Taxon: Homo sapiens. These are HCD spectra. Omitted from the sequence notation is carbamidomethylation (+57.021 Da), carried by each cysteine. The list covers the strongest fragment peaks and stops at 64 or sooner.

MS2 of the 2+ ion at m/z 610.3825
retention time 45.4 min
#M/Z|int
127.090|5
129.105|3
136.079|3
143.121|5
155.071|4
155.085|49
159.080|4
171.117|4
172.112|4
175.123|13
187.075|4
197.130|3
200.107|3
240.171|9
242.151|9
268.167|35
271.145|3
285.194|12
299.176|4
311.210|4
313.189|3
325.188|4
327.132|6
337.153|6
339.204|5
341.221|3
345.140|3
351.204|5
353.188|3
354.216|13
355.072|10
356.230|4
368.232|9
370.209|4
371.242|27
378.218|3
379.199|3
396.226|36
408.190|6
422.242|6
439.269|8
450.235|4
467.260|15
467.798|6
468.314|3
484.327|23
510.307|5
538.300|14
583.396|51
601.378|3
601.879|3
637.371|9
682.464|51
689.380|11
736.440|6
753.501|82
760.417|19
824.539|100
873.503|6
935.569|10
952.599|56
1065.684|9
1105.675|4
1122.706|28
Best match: PGLQAAVVLPVR - 99%
Mods: none
Elemental formula: C56H98N16O14
Cleavages seen: 9 of 11
Protein match: Protein O-glucosyltransferase 3 (POGLUT3, Q7Z4H8)
Position in protein: 37-48
Taxon: Homo sapiens
Observed mass: 1218.750 Da
Residues whose order the peaks leave open: P10-R12
Assignments: a2 (127.090), b2 (155.085), int(PV) (197.130), a3 (240.171), int(LQ) (242.151), b3 (268.167), int(LQA) (313.189), int(AAVV) (341.221), y3-NH3 (354.216), a4 (368.232), int(GLQA) (370.209), y3 (371.242), b4-H2O (378.218), b4-NH3 (379.199), b4 (396.226), a5 (439.269), b5-NH3 (450.235), b5 (467.260), y4 (484.327), a6 (510.307), b6 (538.300), y5 (583.396), precursor-H2O++ (601.378), precursor-H2O++ isotope (601.879), b7 (637.371), y6 (682.464), b8 (736.440), y7 (753.501), y8 (824.539), y9-NH3 (935.569), y9 (952.599), y10 (1065.684), y11-NH3 (1105.675), y11 (1122.706)